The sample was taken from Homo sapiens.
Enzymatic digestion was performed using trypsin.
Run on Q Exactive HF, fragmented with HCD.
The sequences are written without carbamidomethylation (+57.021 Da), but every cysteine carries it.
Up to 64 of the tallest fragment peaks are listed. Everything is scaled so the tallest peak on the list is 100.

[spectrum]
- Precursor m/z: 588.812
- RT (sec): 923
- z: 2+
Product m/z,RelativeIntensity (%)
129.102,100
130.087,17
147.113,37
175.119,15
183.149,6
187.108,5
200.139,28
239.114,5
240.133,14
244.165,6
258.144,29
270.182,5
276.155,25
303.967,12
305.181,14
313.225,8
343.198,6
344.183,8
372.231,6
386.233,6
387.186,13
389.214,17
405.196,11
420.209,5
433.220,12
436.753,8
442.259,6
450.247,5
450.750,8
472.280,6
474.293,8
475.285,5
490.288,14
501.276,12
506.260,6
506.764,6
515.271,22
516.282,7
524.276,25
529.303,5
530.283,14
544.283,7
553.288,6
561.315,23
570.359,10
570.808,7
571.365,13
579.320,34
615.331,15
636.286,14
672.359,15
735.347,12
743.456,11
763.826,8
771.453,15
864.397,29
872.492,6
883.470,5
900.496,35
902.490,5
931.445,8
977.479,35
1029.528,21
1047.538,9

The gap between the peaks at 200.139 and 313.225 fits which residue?
The difference is 113.086, which corresponds to leucine or isoleucine (L/I), residue mass 113.084.

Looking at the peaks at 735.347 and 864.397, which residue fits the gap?
The spacing of 129.050 matches glutamate (E), whose residue mass is 129.043.

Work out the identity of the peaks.
y1+ +K at 147.113; y3+ +GT at 305.181; y4+ +D at 420.209; y6+ +SE at 636.286; y7+ +V at 735.347; y8+ +E at 864.397; y9+ +I at 977.479; y10++ +K at 553.288; b2+ +AK at 200.139; b3+ +I at 313.225; b4+ +E at 442.259; y1-H2O+ at 129.102; y1-NH3+ at 130.087; y10-H2O++ at 544.283

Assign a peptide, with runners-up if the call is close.
AKIEVSEDGTK [99%]
Probably co-isolated: RFEKPLEEK [z=2] - y2+ at 276.155; y3+ at 405.196; b3+ at 433.220; b4+ at 561.315; y5+ at 615.331; b6+ at 771.453; b7+ at 900.496